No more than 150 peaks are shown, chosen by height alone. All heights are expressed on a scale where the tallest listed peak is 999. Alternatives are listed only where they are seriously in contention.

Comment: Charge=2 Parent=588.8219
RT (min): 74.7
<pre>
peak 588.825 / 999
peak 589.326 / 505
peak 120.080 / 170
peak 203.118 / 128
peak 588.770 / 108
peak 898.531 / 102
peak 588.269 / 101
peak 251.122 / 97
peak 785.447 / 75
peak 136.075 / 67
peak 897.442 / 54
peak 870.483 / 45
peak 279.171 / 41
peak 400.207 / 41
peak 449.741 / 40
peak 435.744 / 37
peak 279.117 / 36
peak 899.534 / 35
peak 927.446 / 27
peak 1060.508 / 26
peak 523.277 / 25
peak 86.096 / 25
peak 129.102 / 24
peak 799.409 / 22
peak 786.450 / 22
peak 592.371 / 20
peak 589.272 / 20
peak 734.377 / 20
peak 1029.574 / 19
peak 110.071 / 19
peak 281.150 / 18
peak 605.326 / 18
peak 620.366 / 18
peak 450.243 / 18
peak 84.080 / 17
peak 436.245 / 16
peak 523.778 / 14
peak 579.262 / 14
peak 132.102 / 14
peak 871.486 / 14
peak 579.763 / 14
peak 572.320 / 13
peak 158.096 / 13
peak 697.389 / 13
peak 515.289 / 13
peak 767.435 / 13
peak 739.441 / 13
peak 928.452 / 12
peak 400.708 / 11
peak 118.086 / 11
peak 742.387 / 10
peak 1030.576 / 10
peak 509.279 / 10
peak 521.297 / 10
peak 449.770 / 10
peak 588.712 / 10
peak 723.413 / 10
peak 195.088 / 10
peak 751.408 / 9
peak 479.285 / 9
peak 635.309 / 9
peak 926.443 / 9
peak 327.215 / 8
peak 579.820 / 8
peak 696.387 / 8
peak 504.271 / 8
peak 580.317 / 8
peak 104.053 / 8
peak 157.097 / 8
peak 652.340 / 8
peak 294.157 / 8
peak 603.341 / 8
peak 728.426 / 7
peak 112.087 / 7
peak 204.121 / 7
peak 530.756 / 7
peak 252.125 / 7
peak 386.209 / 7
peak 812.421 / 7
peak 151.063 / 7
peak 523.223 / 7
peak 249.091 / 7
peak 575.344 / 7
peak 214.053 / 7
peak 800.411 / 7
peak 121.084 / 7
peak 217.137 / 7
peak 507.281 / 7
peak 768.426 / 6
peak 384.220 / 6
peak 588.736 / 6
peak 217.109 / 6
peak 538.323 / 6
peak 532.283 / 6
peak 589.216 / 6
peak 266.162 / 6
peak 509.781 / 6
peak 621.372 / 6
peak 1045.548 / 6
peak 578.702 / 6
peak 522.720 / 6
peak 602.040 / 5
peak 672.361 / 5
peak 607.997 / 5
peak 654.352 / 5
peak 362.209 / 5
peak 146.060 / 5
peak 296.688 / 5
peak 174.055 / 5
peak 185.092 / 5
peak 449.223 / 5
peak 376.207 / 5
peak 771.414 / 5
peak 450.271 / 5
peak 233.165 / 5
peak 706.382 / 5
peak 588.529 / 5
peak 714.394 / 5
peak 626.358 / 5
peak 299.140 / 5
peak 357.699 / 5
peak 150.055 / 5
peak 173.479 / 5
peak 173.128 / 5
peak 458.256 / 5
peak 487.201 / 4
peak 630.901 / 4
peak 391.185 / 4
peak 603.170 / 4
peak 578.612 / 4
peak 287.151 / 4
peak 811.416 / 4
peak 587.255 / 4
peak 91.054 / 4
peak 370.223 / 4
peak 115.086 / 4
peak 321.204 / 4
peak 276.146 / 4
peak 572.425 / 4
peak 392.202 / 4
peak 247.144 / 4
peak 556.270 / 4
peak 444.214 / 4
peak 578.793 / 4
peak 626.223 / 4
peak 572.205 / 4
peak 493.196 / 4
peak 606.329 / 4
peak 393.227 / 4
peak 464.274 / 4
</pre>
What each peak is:
132.102	y1 +L
279.171	y2 +F
572.320	y5 +HGV
728.426	y6 +R
785.447	y7 +G
393.227	y7++
898.531	y8 +L
449.770	y8++
1029.574	y9 +M
515.289	y9++
279.117	b2 +FM
392.202	b3 +L
449.223	b4 +G
605.326	b5 +R
742.387	b6 +H
799.409	b7 +G
400.207	b7++
449.741	b8++ +V
1045.548	b9 +F
523.277	b9++
768.426	y7-NH3
251.122	a2
714.394	a6
771.414	a7
579.820	precursor-H2O++
588.825	precursor++
129.102	int(GV-CO)
157.097	int(GV)
195.088	int(HG)
247.144	int(VF)
294.157	int(HGV)
327.215	int(LGR)
458.256	int(MLGR)
464.274	int(LGRH)
86.096	imm(L/I)
104.053	imm(M)
110.071	imm(H)
112.087	imm(R-NH3)
120.080	imm(F)
121.084	imm(F) 13C
252.125	a2 13C
400.708	b7++ 13C
450.243	b8++ 13C
450.271	y8++ 13C
523.778	b9++ 13C
580.317	precursor-H2O++ 13C
589.326	precursor++ 13C
606.329	b5 13C
786.450	y7 13C
800.411	b7 13C
899.534	y8 13C
1030.576	y9 13C
Likeliest peptide: FMLGRHGVFL (firm)
Modifications: none
Molecular formula: C56H85N15O11S
Intensity explained: 67%
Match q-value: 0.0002
Protein match: 26S proteasome non-ATPase regulatory subunit 2 (PSMD2, Q13200)
Organism: Homo sapiens
Order not fixed by the main ion series: none
Probably mixed in: KLDDYVYYV, 2+, precursor 589.29. Ions: y1 118.086, y2 281.150, y3 444.214, b5 635.309, b6 734.377, b7 897.442, b8 1060.508

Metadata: Sampled organism(s): Homo sapiens. Sample details: run type: fraction series; strain: SK-N-MC expressing HLA-A*02:01; material: cells; health: Ewing sarcoma; treatment: interferon gamma; dose: 100 IU/mL; time: 24 h; extract: HLA class I peptides (bb7.2 immunoprecipitation); fraction: 3. The spectra come from peptides that were not subjected to protease digestion. Instrument = Orbitrap Fusion; fragmentation = HCD.